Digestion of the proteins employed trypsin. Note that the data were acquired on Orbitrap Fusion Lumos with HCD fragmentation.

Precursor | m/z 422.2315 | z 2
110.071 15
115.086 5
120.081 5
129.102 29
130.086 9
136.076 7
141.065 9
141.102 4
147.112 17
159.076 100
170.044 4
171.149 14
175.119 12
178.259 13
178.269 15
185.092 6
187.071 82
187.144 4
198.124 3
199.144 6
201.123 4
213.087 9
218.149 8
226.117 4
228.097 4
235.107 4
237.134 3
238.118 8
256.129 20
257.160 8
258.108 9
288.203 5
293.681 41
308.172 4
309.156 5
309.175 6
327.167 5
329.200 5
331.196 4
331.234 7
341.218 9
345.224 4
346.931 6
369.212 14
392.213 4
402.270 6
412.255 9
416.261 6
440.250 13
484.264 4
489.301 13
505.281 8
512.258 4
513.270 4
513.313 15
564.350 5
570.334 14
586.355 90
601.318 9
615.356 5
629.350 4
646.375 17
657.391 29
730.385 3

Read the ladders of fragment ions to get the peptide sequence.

For precursor m/z 422.2315 and charge 2+: neutral mass 842.448 Da.

Reading the y ions from the C-terminus, with water plus a proton (19.018) as the start:
y1 147.112: +128.094 = K
y2 218.149: +71.037 = A
y3 331.234: +113.085 = L/I
y4 402.270: +71.036 = A
y5 489.301: +87.031 = S
y6 586.355: +97.054 = P
y7 657.391: +71.036 = A
Delta mass, final y ion to intact peptide (MH+): 186.06 = possibly W, or A + D, or E + G

The b ions, taken from the N-terminus, build up from a proton (1.007):
b? 187.071: +186.064 = possibly W, or A + D, or E + G
b? 258.108: +71.037 = A

The steps fix [186.064 Da]APSALAK, where a mass stands for residues that they leave open. Read L as L or I.

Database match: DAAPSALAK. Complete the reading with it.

DA weighs 186.064, for the gap of 186.064.
Calculated mass 842.450 Da; observed 842.448 Da.

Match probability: 0.99
Annotation:
129.102 → y1-18
130.086 → y1-17
147.112 → y1
159.076 → a2
185.092 → internal PS
187.071 → b2
201.123 → y2-17
218.149 → y2
238.118 → internal APS-18
256.129 → internal APS
258.108 → b3
293.681 → y6(2+)
327.167 → internal AAPS
329.200 → y7(2+)
331.234 → y3
369.212 → internal PSAL
402.270 → y4
440.250 → internal PSALA
489.301 → y5
586.355 → y6
657.391 → y7